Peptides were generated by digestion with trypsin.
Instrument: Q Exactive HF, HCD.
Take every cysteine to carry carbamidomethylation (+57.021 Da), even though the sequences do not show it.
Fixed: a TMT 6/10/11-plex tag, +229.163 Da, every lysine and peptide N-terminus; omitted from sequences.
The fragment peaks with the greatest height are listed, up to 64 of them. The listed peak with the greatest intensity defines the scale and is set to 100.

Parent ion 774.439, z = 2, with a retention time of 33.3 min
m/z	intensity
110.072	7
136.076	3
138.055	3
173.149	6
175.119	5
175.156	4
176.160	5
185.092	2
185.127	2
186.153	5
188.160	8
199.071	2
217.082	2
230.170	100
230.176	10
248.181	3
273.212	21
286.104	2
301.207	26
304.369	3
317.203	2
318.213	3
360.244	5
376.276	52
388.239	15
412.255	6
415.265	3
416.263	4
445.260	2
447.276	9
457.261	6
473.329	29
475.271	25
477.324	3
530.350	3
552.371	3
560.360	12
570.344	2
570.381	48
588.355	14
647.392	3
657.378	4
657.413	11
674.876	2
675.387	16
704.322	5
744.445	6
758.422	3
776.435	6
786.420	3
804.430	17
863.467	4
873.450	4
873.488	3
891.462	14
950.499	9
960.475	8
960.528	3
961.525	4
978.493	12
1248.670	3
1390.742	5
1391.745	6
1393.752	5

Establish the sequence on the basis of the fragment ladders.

The precursor appears at m/z 774.439 with charge 2+; its neutral mass is 1546.863 Da.

The y series is read from the C-terminus and starts from water plus a proton (19.018):
y1 376.276: +357.258 = K(+229.16)
y2 473.329: +97.053 = P
y3 570.381: +97.052 = P
y4 657.413: +87.032 = S
y5 744.445: +87.032 = S
y6 873.488: +129.043 = E
y7 960.528: +87.040 = S
From the last y ion up to MH+: 587.34 = a gap, not read here

The b ladder begins at 1.007 (a proton) and is read from the N-terminus:
b1 301.207: +300.200 = A with the terminal +229.16
b2 388.239: +87.032 = S
b3 475.271: +87.032 = S
b4 588.355: +113.084 = L/I
b5 675.387: +87.032 = S
b6 804.430: +129.043 = E
b7 891.462: +87.032 = S
b8 978.493: +87.031 = S
Gap between the last b ion and the whole peptide (MH+, less water): 551.37 = a gap, not read here

ASSLSESSPPK is the matched peptide, and its calculated mass is 1546.861 Da. The steps do not tell L from I, so the letters chosen there are not shown by the ladders.

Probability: 0.99
Interpreted peaks:
185.092: int. SP
199.071: int. SE-18
217.082: int. SE
230.170: tag ion
273.212: a1
301.207: b1
360.244: a2
376.276: y1
388.239: b2
447.276: a3
457.261: b3-18
473.329: y2
475.271: b3
552.371: y3-18
560.360: a4
570.344: b4-18
570.381: y3
588.355: b4
647.392: a5
657.378: b5-18
657.413: y4
675.387: b5
744.445: y5
776.435: a6
786.420: b6-18
804.430: b6
863.467: a7
873.450: b7-18
873.488: y6
891.462: b7
950.499: a8
960.475: b8-18
960.528: y7
978.493: b8